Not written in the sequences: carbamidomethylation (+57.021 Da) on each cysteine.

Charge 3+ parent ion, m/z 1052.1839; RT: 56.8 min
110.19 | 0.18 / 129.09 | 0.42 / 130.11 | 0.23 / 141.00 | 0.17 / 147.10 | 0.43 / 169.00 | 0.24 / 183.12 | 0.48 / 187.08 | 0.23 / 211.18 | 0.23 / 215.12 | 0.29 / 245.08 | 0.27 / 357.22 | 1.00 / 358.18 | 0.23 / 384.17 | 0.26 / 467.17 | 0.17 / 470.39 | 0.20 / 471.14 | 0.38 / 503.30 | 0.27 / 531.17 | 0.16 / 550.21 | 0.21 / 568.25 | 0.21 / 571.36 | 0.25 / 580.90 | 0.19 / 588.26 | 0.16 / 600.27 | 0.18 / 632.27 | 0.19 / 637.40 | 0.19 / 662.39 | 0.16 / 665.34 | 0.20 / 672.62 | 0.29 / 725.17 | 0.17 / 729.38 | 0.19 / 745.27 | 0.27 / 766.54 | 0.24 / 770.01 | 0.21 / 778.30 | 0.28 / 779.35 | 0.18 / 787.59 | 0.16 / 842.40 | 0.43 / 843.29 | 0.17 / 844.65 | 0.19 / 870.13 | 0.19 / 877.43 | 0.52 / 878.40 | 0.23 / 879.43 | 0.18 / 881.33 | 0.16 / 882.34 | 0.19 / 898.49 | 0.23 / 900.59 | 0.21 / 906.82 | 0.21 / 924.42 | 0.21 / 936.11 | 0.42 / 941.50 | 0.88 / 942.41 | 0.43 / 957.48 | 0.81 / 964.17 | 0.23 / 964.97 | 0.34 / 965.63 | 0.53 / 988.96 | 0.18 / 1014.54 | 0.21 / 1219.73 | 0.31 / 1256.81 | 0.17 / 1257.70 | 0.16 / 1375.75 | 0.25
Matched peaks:
  147.10 y1
  357.22 y3
  470.39 y4
  571.36 y5
  1256.81 y11
  964.97 y18(2+)
  957.48 y26(3+)
  215.12 b2
  129.09 y1-H2O
  187.08 a2
  672.62 y12(2+) or y6
  358.18 y3 M+1
  1257.70 y11 M+1
Top candidate: DVAPPM[+15.9949]EEEIVPGNDTTSPKETETTLPIK, probability 90%
PTMs: oxidation on M6
Monoisotopic mass: 3153.5275 Da
Mass error: +0.7 ppm
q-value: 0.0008
Protein's organism: Mus musculus
Order not fixed by the main ion series: D1-V2, P4-V11, P12-S18, P19-T24, P27-I28

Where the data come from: Sample: Mus musculus. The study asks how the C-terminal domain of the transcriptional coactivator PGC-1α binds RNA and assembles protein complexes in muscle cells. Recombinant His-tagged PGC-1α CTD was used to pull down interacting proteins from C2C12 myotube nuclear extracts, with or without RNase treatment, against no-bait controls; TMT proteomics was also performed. Digestion: trypsin. Low-resolution MS/MS; allow 0.5 m/z on fragment masses.